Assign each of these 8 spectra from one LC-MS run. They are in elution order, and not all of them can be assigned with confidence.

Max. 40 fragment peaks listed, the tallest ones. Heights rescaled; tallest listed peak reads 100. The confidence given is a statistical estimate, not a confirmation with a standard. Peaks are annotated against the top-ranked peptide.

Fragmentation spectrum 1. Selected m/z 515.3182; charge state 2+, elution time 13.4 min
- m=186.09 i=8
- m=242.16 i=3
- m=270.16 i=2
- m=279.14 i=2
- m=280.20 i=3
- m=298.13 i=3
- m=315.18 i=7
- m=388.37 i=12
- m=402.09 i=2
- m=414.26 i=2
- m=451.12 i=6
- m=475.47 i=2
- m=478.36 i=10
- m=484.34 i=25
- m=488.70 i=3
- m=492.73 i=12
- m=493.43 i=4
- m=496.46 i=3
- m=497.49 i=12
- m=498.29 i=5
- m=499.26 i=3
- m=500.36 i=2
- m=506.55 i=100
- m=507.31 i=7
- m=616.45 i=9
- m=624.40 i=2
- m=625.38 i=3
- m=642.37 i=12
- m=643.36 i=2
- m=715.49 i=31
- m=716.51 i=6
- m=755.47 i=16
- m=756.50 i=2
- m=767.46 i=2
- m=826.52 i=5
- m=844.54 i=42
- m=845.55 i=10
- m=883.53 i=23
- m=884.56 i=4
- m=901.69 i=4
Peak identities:
  388.37 y3 +LKK
  616.45 y5 +VE
  715.49 y6 +V
  844.54 y7 +E
  186.09 b1 +(cam)-K
  315.18 b2 +E
  414.26 b3 +V
  642.37 b5 +VE
  755.47 b6 +L
  883.53 b7 +K
  826.52 y7-18
  298.13 b2-17
  624.40 b5-18
  625.38 b5-17
  506.55 precursor-18^2
  643.36 b5+i
  716.51 y6+i
  756.50 b6+i
  845.55 y7+i
  884.56 b7+i
Proposed sequence: (cam)-KEVVELKK
Match probability: 50%
Other possibilities: K(cam)EVVELKK - 20%; something unlisted - 30%
Measured neutral mass: 1028.622 Da

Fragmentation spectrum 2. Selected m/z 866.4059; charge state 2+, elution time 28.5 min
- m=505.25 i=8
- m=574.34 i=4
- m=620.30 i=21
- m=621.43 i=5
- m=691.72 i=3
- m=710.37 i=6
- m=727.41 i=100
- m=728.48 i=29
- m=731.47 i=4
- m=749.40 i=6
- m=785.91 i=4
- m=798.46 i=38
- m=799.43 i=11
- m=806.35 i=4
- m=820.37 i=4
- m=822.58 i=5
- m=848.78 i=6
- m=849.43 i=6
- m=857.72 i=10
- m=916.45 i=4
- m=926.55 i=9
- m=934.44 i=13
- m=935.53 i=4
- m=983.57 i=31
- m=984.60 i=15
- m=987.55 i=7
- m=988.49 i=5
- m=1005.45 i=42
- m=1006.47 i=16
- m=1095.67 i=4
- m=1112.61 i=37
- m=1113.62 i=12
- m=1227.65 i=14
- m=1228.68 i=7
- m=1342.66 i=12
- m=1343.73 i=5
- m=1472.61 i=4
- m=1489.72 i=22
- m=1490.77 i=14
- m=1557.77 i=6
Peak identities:
  727.41 y6
  798.46 y7 +A
  926.55 y9 +GA
  983.57 y10 +G
  1112.61 y11 +E
  1227.65 y12 +D
  1342.66 y13 +D
  1489.72 y14 +F
  505.25 b4
  620.30 b5 +D
  749.40 b6 +E
  806.35 b7 +G
  934.44 b9 +GA
  1005.45 b10 +A
  1557.77 b15
  710.37 y6-17
  1095.67 y11-17
  1472.61 y14-17
  731.47 b6-18
  916.45 b9-18
  987.55 b10-18
  857.72 precursor-18^2
  621.43 b5+i
  728.48 y6+i
  799.43 y7+i
  935.53 b9+i
  984.60 y10+i
  1006.47 b10+i
  1113.62 y11+i
  1228.68 y12+i
  1343.73 y13+i
  1490.77 y14+i
Proposed sequence: (cam)-GKFDDEGGAAPNNNLR
Match probability: 55%
Other possibilities: GK(cam)FDDEGGAAPNNNLR - 15%; something unlisted - 30%
Measured neutral mass: 1730.797 Da

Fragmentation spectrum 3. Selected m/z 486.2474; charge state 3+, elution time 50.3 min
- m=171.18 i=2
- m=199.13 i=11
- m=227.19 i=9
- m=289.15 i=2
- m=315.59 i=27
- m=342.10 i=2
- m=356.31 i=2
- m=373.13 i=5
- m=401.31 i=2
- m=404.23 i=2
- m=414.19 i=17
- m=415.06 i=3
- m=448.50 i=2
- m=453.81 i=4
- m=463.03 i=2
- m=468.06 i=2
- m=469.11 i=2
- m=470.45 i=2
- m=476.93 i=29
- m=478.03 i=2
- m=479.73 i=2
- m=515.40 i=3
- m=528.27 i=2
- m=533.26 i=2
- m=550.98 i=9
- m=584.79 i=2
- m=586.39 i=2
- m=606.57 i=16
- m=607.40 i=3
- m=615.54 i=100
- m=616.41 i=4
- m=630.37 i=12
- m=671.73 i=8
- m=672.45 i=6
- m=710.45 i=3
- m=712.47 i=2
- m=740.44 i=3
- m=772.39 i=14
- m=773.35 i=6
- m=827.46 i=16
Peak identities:
  289.15 y2 +NR
  404.23 y3 +N(deam)
  533.26 y4 +E
  630.37 y5 +P
  315.59 y5^2
  373.13 y6^2 +D
  672.45 y11^2
  171.18 b3^2 +IKV
  712.47 b6 +EEL
  827.46 b7 +D
  414.19 b7^2
  453.81 b8-18^2
Proposed sequence: IKVEELDPEN(deam)NR
Match probability: 90%
Other possibilities: IKVEELDPENN(deam)R - 5%
Modifications: deamidation on N10; Bonds covered: 7 of 11; Measured neutral mass: 1455.720 Da

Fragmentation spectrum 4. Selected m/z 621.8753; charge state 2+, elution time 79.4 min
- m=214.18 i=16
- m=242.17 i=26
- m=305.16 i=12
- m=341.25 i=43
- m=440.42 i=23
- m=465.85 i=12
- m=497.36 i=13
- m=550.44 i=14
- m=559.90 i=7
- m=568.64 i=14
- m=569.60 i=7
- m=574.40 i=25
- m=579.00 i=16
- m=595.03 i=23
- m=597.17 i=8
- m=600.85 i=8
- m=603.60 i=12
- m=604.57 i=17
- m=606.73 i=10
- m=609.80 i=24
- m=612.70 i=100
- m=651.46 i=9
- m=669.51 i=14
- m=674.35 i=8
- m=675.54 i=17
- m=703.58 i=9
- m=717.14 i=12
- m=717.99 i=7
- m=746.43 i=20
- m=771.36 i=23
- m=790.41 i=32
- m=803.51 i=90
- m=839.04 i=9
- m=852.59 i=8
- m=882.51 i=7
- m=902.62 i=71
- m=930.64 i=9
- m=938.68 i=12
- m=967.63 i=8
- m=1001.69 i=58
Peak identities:
  305.16 y3 +GTK
  574.40 y6 +GLV
  675.54 y7 +T
  746.43 y8 +A
  803.51 y9 +G
  902.62 y10 +V
  1001.69 y11 +V
  242.17 b2 +(cam)-LA
  341.25 b3 +V
  440.42 b4 +V
  497.36 b5 +G
  669.51 b7 +AT
  938.68 b10 +GLV
  550.44 b6-18
  651.46 b7-18
  214.18 a2
  967.63 a11
  612.70 precursor-18^2
Proposed sequence: (cam)-LAVVGATGLVGTK
Match probability: 70%
Other possibilities: something unlisted - 30%
Measured neutral mass: 1241.736 Da

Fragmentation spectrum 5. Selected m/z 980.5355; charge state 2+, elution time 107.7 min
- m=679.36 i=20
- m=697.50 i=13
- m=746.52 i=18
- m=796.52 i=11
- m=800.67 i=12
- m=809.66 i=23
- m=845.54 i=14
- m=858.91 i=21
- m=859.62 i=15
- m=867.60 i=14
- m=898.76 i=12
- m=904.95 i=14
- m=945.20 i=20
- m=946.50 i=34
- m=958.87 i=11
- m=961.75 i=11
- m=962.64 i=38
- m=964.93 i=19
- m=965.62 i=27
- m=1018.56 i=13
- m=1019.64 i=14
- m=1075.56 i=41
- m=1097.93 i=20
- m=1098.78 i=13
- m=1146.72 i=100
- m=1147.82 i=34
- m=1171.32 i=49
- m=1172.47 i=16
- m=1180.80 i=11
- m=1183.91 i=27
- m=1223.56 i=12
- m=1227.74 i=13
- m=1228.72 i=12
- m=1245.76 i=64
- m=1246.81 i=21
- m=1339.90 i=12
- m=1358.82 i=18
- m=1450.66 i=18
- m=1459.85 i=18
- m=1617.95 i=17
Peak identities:
  746.52 y6
  845.54 y7 +V
  946.50 y8 +T
  1075.56 y9 +E
  1146.72 y10 +A
  1245.76 y11 +V
  1358.82 y12 +L
  1459.85 y13 +T
  1617.95 y15 +GT
  809.66 y15^2
  1227.74 y11-18
  800.67 y15-18^2
  697.50 b8-18
  796.52 b9-18
  867.60 b10-18
  1147.82 y10+i
  1246.81 y11+i
Proposed sequence: GSVVGTTLVAETVK(cam)DLEGK
Match probability: 40%
Other possibilities: GSVVGTTLVAETVKD(cam)LEGK - 15%; GSVVGTTLVAETVKDLE(cam)GK - 15%; something unlisted - 30%
Measured neutral mass: 1959.056 Da

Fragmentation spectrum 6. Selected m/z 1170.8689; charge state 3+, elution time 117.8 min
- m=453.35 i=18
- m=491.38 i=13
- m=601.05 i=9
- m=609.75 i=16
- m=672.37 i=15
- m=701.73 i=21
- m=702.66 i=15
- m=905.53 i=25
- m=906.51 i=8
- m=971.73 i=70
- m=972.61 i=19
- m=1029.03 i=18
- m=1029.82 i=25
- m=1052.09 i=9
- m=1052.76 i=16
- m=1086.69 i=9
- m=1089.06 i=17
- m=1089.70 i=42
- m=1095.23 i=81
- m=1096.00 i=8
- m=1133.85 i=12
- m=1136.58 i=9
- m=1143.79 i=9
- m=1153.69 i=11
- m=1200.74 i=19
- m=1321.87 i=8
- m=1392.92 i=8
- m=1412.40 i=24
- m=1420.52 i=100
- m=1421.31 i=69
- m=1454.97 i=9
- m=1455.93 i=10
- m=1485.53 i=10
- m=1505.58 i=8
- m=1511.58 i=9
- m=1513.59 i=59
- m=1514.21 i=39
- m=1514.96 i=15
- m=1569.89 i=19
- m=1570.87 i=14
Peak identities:
  491.38 y3 +C(cam)RR
  905.53 y7
  453.35 y7^2
  971.73 y17^2
  1029.03 y18^2 +D
  1086.69 y19^2 +D
  1143.79 y20^2 +N
  1420.52 y25^2
  1513.59 y27^2 +GE
  1052.09 y28^3 +K
  1095.23 y29^3 +E
  672.37 b6
  1454.97 b13
  1569.89 b14 +D
  906.51 y7+i
  1455.93 b13+i
  1570.87 b14+i
Proposed sequence: LDEKGEPTLELNDDGGYFDLAPTDLGEN(deam)C(cam)RR
Match probability: 85%
Other possibilities: something unlisted - 15%
Modifications: deamidation on N28 and carbamidomethylation on C29; Bonds covered: 10 of 30; Measured neutral mass: 3509.585 Da

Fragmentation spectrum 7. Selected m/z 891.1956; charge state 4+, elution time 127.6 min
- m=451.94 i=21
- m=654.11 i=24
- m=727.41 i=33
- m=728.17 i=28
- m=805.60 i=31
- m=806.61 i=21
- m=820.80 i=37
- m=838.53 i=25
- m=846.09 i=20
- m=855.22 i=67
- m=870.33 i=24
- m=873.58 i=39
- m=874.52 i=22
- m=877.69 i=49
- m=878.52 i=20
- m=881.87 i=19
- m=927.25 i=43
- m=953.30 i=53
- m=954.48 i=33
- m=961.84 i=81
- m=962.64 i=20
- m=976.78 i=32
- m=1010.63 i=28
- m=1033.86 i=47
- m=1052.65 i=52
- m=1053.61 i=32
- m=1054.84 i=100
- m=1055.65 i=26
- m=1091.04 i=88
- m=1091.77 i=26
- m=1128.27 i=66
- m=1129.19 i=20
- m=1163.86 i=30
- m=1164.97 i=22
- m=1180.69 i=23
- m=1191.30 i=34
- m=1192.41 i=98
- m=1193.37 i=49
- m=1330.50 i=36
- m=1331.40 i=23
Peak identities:
  838.53 y7
  953.30 y8 +D
  1052.65 y9 +V
  1180.69 y10 +K
  805.60 y13^2 +NWE
  855.22 y14^2 +V
  961.84 y16^2 +N(deam)V
  1054.84 y17^2 +W
  1192.41 y20^2 +GAF
  1330.50 y22^2 +YI
  1091.04 y27^3
  451.94 b7^2
  654.11 b11^2
  727.41 b12^2 +F
  820.80 b13^2 +W
  877.69 b14^2 +N(deam)
  927.25 b15^2 +V
  976.78 b16^2 +V
  1033.86 b17^2 +N
  846.09 y14-18^2
  954.48 y8+i
  1053.61 y9+i
Proposed sequence: YQNKRPDYIGAFWN(deam)VVNWEKVDELYNATK
Match probability: 35%
Other possibilities: YQNKRPDYIGAFWNVVNWEKVDELYNATK at M+1 - 25%; YQNKRPDYIGAFWNVVN(deam)WEKVDELYNATK - 20%; YQN(deam)KRPDYIGAFWNVVNWEKVDELYNATK - 5%; something unlisted - 15%
Measured neutral mass: 3560.753 Da

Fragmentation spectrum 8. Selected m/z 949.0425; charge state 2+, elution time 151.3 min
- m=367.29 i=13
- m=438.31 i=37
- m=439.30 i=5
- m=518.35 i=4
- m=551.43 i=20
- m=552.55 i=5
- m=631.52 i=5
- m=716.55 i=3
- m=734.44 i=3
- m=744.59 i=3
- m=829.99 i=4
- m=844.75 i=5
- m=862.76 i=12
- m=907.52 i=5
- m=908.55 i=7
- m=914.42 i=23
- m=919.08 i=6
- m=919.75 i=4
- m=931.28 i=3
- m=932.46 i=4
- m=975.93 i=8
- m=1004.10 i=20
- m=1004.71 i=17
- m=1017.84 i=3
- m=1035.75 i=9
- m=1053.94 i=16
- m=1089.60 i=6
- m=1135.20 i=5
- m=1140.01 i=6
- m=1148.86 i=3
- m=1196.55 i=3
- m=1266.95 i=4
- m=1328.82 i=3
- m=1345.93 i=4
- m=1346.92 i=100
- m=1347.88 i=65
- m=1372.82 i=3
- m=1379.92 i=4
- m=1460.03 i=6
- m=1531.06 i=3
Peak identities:
  518.35 y5
  744.59 y7 +II
  907.52 y8 +Y
  1035.75 y9 +Q
  1148.86 y10 +I
  1346.92 y12 +PT
  1460.03 y13 +L
  1531.06 y14 +A
  829.99 y15^2 +Q
  367.29 b3 +(+26)-IVQ
  438.31 b4 +A
  551.43 b5 +L
  862.76 b8 +PTI
  1266.95 b11 +QYI
  1379.92 b12 +I
  1328.82 y12-18
  844.75 b8-18
  439.30 b4+i
  552.55 b5+i
  1347.88 y12+i
Proposed sequence: (+26)-IVQALPTIQYIIEQGGK
Match probability: 90%
Modifications: an acetaldehyde adduct on the N-terminus; Bonds covered: 10 of 16; Measured neutral mass: 1896.070 Da

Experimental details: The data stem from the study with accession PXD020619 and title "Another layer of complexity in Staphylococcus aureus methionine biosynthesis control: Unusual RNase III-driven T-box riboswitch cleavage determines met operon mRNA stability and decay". Taxonomy: Staphylococcus aureus subsp. aureus str. Newman. Recorded for this sample: strain: Newman; material: cells; medium: chemically defined medium without methionine; treatment: methionine addition after methionine deprivation; dose: 10 mM methionine; time: 240 min after methionine addition; method: Orbitrap Elite, label-free. Protein cleavage by trypsin. MS2 fragmentation method: CID. MS2 resolution: low (0.5 m/z tolerance).